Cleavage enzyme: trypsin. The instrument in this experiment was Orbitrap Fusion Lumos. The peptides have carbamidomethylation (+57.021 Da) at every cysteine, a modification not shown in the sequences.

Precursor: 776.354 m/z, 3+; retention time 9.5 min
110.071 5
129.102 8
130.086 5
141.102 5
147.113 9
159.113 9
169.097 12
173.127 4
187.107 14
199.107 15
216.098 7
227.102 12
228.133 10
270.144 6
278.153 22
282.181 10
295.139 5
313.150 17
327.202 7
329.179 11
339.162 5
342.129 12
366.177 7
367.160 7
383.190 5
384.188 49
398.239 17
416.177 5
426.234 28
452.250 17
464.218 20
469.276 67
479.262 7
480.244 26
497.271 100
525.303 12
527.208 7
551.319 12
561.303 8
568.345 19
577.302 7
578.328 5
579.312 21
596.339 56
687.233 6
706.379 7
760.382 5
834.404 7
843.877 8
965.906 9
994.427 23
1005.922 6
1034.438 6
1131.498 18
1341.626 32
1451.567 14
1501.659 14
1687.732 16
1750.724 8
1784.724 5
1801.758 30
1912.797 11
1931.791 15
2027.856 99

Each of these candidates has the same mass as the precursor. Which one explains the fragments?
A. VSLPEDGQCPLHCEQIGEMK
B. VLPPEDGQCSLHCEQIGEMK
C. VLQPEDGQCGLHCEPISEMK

VSLPEDGQCPLHCEQIGEMK (A).

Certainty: high
Peak assignments:
ion	m/z
y1	147.113
y2	278.153
y4	464.218
y5	577.302
y7	834.404
y8	994.427
y9	1131.498
y11	1341.626
y12	1501.659
y14²⁺	843.877
y15	1801.758
y16²⁺	965.906
y17	2027.856
b2	187.107
y1-H2O	129.102
y1-NH3	130.086
y15-NH3	1784.724
y16-H2O	1912.797
y17-NH3²⁺	1005.922
b2-H2O	169.097
b3-H2O	282.181
a2	159.113
internal PED	342.129
internal PEDGQ	527.208
H immonium	110.071